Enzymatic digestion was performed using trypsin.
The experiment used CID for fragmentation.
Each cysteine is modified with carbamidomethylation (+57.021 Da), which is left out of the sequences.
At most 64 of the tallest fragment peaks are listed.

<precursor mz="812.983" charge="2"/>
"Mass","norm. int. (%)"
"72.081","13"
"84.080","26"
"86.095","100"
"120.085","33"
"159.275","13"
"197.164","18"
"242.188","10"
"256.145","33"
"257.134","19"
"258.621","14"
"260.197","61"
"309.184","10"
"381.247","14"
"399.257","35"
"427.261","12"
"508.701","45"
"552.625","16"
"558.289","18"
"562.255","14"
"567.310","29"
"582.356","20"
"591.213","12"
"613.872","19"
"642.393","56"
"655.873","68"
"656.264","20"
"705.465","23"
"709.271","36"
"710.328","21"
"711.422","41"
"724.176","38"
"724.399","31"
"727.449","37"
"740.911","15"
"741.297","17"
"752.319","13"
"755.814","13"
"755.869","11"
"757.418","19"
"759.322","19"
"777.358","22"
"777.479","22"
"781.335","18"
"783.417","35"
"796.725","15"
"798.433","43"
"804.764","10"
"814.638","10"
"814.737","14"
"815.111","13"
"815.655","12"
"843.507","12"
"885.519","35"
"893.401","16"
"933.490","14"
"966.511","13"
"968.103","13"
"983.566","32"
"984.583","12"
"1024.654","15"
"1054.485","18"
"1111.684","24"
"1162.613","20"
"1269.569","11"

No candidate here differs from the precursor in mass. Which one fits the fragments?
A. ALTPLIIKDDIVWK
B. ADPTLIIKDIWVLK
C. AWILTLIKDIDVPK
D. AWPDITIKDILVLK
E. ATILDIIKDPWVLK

E, sequence ATILDIIKDPWVLK.

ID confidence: 0.98
Matched peaks: imm. V (72.08); imm. K-NH3 (84.08); imm. L/I (86.10); y2 (260.20); b4-H2O (381.25); b4 (399.26); y10^2+ (613.87); y5 (642.39); y6 (757.42); y13^2+ (777.48); y7 (885.52); b9 (983.57); y9 (1111.68)